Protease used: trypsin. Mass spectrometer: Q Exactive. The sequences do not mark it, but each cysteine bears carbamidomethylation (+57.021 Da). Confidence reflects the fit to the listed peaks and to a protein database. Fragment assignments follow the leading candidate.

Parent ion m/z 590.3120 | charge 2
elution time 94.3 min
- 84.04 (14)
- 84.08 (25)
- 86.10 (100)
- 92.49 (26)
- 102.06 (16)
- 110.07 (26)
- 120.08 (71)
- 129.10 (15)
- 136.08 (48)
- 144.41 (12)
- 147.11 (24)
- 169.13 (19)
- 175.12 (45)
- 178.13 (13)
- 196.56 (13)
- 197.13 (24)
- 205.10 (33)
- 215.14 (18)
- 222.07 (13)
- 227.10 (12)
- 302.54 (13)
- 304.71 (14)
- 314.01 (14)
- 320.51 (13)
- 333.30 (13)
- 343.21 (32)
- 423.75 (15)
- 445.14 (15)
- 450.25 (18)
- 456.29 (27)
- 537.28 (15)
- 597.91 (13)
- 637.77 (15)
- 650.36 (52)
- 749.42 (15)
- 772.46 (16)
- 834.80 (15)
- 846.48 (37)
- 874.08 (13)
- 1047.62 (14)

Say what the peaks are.
175.12 -> y1 +R; 450.25 -> y4 +GFA; 537.28 -> y5 +S; 650.36 -> y6 +L; 749.42 -> y7 +V; 846.48 -> y8 +P; 423.75 -> y8^2+; 205.10 -> b2 +FG; 169.13 -> int(PV-CO); 197.13 -> int(PV); 227.10 -> int(EP); 84.04 -> Imm-E-H2O; 86.10 -> Imm-L/I; 102.06 -> Imm-E; 120.08 -> Imm-F

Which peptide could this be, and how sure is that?
FGEPVLSGFAR
Probability correct: 99%